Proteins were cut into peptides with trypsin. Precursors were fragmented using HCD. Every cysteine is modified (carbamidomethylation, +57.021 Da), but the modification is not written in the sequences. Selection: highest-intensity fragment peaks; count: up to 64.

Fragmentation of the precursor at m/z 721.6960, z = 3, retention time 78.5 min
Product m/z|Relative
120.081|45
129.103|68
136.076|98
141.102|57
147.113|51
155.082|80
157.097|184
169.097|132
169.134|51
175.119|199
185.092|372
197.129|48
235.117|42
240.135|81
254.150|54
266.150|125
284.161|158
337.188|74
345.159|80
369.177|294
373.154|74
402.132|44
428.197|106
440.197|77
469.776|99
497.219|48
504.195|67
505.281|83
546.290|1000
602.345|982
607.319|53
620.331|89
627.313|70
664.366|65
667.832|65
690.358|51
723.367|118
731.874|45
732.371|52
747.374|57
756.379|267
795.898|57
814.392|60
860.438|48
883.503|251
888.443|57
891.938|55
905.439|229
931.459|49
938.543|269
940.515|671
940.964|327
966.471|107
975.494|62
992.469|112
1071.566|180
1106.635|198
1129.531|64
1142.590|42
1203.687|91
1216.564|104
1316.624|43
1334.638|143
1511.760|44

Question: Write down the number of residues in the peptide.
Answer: Residue count: 20.

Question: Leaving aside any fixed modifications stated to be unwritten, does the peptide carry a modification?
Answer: No, none.

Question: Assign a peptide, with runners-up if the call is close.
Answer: SPVPGVDPVVSHSPFDPHHR (0.99)

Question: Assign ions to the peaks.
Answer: immonium F 120.081, a2 157.097, y1 175.119, b2 185.092, internal-VPG 254.150, b3-H2O 266.150, b3 284.161, internal-PGVD 369.177, internal-FDPH 497.219, y4 546.290, internal-PVVSHS 607.319, y17^3+ 627.313, y13-H2O^2+ 747.374, y13^2+ 756.379, y16^2+ 891.938, y7 905.439, y17-H2O^2+ 931.459, y8 992.469, y9 1129.531, y10 1216.564, y13 1511.760